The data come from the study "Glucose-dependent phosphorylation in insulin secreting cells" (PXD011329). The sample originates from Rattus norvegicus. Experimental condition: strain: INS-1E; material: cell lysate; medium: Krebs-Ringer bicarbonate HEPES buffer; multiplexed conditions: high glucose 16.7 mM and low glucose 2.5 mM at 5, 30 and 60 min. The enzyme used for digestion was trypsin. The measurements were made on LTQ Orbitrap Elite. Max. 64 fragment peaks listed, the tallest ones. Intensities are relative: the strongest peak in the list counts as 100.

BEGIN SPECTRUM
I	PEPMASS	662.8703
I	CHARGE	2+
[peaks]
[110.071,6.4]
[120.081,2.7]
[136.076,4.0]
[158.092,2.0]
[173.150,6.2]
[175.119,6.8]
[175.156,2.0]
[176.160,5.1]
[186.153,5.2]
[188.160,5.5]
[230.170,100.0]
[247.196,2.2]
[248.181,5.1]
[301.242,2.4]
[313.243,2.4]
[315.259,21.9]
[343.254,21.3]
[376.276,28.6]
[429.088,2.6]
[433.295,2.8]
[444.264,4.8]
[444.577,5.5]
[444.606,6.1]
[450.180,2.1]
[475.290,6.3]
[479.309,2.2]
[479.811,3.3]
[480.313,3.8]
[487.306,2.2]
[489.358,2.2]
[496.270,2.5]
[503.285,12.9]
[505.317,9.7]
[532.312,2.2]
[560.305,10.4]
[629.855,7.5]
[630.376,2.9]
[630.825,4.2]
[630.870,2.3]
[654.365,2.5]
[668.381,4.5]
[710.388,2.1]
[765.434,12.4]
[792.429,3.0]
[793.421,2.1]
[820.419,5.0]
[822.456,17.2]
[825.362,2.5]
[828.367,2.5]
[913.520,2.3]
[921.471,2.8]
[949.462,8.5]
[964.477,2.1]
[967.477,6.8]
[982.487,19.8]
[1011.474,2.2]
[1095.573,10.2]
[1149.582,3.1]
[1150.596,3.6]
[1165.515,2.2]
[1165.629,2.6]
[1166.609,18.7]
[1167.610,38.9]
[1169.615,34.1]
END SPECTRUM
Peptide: (+229.16)-LC(+57.02)GPYEK(+229.16)
Estimated confidence: 99%
Elemental formula: C54[13C]8H99N11[15N]2O16S | Calculated mass: 1323.7263 Da | Precursor error: -0.2 ppm | Cleavages seen: 6 of 6 | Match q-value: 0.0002 | From protein: Heat shock protein 105 kDa (Hsph1, Q66HA8) | Order not fixed by the main ion series: none
Interpreted peaks: imm. Y at 136.076 | intact tag at 230.170 | a1 at 315.259 | b1 at 343.254 | y1 at 376.276 | a2 at 475.290 | y2-18 at 487.306 | b2 at 503.285 | y2 at 505.317 | a3 at 532.312 | b3 at 560.305 | y3 at 668.381 | y4 at 765.434 | a5 at 792.429 | b5 at 820.419 | y5 at 822.456 | a6 at 921.471 | b6 at 949.462 | y6-18 at 964.477 | y6 at 982.487